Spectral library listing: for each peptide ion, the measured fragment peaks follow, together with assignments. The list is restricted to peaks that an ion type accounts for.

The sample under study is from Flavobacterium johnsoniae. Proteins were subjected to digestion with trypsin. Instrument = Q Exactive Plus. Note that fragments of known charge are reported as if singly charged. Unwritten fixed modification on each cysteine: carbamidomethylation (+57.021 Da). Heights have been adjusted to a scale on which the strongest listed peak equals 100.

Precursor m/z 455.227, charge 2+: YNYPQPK
- 136.076;100 = imm Y
- 84.081;35 = imm K-NH3
- 129.102;33 = y1-H2O
- 244.165;23 = y2
- 147.113;17 = y1
- 278.114;16 = b2
- 469.279;15 = y4
- 84.045;15 = imm Q-NH3
- 130.086;13 = y1-NH3
- 101.071;12 = imm Q
- 70.066;12 = imm P
- 632.341;9 = y5
- 746.386;9 = y6
- 261.085;8 = b2-NH3
How sure: 99%